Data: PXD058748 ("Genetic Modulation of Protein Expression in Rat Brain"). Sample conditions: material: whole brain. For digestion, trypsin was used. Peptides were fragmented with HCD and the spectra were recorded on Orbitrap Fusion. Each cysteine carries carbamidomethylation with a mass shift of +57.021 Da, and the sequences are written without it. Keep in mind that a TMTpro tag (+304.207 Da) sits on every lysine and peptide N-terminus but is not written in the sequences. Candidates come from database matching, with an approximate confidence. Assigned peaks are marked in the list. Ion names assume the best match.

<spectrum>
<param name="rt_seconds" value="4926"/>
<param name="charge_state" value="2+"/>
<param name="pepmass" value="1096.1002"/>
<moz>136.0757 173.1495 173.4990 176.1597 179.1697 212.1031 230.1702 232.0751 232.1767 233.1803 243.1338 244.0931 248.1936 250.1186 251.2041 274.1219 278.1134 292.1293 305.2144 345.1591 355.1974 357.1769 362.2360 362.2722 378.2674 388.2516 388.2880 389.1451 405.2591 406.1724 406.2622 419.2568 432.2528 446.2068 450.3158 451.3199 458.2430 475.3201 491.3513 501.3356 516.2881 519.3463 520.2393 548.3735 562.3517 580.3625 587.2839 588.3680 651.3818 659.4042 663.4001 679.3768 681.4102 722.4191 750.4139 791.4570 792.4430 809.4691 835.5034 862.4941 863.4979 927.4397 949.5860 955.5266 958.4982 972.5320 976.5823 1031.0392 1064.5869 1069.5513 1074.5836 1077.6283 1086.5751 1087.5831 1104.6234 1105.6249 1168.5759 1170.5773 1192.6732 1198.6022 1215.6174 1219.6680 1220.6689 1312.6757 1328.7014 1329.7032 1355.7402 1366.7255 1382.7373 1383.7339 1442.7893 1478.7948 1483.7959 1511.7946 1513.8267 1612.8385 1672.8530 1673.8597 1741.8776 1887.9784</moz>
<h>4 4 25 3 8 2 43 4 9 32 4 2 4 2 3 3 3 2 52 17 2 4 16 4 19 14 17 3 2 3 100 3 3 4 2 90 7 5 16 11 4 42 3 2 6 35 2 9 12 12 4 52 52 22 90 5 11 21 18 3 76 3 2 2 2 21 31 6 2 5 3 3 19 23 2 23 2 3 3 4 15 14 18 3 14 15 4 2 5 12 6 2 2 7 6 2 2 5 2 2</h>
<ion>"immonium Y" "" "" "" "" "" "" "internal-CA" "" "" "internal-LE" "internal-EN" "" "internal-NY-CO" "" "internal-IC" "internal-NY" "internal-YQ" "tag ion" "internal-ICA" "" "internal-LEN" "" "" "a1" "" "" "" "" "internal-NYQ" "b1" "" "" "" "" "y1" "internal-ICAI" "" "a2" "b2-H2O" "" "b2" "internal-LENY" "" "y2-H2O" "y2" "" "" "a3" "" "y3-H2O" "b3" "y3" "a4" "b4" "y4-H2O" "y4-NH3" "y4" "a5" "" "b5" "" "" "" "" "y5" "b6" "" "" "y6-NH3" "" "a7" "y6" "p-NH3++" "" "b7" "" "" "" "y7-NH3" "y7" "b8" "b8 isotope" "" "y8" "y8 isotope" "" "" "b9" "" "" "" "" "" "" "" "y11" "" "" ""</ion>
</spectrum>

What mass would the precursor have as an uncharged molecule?
Taking the proton mass 1.00728 off the m/z and then multiplying by 2 gives 2190.186 Da.

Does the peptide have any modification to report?
None.

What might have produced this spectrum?
TICAILENYQTEK
How sure: 99%

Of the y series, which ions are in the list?
y1, y2, y3, y4, y5, y6, y7, y8 and y11.

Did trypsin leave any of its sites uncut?
The peptide contains none.

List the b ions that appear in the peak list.
b1, b2, b3, b4, b5, b6, b7, b8 and b9.